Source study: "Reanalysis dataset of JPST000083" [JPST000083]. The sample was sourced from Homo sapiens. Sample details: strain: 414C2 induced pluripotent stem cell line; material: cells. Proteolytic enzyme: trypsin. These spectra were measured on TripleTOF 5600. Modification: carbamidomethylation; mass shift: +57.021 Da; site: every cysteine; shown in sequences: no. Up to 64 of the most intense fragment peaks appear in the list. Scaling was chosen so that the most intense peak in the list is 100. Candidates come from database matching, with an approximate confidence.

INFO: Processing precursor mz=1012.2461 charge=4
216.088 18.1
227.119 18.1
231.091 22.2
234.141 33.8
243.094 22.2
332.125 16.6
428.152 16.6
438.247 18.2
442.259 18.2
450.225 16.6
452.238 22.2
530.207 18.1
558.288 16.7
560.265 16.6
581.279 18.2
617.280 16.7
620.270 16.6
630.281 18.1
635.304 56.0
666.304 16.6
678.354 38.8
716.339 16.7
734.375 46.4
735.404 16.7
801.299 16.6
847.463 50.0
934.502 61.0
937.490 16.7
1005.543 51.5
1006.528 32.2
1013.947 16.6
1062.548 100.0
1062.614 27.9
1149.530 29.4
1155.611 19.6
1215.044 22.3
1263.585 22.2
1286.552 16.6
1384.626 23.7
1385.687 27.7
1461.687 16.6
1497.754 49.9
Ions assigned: {"y(11)+": 1062.55, "y(9)+": 934.50, "y(6)+": 635.30, "y(10)+": 1005.54, "y(8)+": 847.46, "b(14)+": 1497.75, "y(7)+": 734.38, "y(2)+": 234.14, "b(22)++": 1149.53, "b(13)+": 1384.63, "b(23)++": 1215.04, "y(6)-H2O+": 617.28, "y(4)+": 450.23, "b(6)+": 620.27, "b(19)++": 1013.95}
Best match: TEGNAFSPLHCAVINDNEGAAEMLIDTLGASIVNATDSK
Match confidence: high
PTMs: only the fixed ones | Elemental formula: C170H273N47O63S2 | Error: +12.6 ppm | Explained intensity: 52% | Cleavages seen: 14 of 38 | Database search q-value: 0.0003 | Protein: Serine/threonine-protein phosphatase 6 regulatory ankyrin repeat subunit A (ANKRD28, O15084) | Species: Homo sapiens | Neutral mass: 4044.955 Da | Residues the ladder does not order: T1-F6, S7-V13, N15-G19, A20-E22, L24-L28, N34-A35, T36-D37, S38-K39